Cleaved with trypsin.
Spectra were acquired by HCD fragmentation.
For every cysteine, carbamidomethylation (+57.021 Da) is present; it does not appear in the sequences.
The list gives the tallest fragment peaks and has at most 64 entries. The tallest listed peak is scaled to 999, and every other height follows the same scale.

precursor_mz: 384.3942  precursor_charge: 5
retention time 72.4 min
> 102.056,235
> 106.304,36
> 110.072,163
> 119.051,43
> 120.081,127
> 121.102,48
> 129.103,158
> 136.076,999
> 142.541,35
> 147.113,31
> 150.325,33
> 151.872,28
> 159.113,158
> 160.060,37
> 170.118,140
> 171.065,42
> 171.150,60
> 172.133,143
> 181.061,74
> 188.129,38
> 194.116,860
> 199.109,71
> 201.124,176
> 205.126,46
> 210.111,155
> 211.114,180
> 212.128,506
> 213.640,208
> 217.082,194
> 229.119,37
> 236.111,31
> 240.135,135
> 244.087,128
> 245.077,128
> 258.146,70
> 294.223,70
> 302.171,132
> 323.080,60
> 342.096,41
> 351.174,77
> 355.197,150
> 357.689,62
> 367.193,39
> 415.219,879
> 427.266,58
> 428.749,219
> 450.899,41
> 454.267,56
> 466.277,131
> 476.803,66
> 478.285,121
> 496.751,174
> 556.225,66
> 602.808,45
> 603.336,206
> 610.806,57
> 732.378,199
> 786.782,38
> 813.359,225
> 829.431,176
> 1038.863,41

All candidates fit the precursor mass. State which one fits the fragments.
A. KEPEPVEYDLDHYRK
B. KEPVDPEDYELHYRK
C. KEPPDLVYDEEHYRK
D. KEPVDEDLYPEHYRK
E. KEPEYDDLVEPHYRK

D. Matched ions (b and y): 6 for A, 7 for B, 7 for C, 13 for D and 8 for E.

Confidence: 0.99
Peak labels: 102.06 is immonium E | 110.07 is immonium H | 129.10 is y1-H2O | 136.08 is immonium Y | 147.11 is y1 | 201.12 is internal-DL-CO | 217.08 is internal-DE-CO | 229.12 is internal-DL | 240.14 is b2-H2O | 245.08 is internal-DE | 258.15 is b2 | 302.17 is y4++ | 355.20 is b3 | 357.69 is y5-H2O++ | 415.22 is y6++ | 454.27 is b4 | 466.28 is y3 | 496.75 is y7++ | 556.23 is internal-PVDED | 603.34 is y4 | 610.81 is y9++ | 732.38 is y5 | 813.36 is b7 | 829.43 is y6